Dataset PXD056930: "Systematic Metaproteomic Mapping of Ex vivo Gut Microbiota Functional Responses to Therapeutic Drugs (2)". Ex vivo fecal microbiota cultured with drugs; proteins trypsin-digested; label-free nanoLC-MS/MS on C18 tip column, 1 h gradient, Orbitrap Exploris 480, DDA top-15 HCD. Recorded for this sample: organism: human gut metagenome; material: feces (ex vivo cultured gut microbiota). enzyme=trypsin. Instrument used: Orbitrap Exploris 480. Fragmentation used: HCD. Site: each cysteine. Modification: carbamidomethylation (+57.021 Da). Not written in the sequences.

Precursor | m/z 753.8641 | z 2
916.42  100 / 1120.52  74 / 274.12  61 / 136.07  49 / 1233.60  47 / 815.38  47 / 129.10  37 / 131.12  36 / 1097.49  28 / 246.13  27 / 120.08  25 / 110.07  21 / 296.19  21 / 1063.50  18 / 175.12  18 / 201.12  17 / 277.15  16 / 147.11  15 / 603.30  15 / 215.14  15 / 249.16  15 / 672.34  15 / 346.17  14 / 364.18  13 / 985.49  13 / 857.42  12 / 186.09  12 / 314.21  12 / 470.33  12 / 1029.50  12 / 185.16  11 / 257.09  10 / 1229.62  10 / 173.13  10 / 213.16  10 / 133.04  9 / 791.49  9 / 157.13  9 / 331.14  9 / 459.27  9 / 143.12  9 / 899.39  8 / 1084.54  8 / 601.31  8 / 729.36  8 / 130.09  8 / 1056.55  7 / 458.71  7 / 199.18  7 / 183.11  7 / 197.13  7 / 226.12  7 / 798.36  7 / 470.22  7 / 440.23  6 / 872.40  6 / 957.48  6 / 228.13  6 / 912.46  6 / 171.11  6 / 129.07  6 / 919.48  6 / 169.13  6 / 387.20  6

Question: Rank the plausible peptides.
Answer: LCIGFTPDEEVAR - confident

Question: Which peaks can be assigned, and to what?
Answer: 175.12: y(1), 603.30: y(5), 815.38: y(7), 916.42: y(8), 1063.50: y(9), 1120.52: y(10), 1233.60: y(11), 274.12: b(2), 387.20: b(3), 798.36: y(7)-17, 899.39: y(8)-17, 246.13: a(2), 143.12: int(IG-28), 171.11: int(IG), 331.14: int(CIG), 346.17: int(FTP), 120.08: F immonium, 133.04: C(cam) immonium
Looks chimeric with: YLSLLPYTDRHQ [z=2] - 277.15: b(2), 364.18: b(3), 440.23: y(3), 1029.50: y(8), 1229.62: y(10)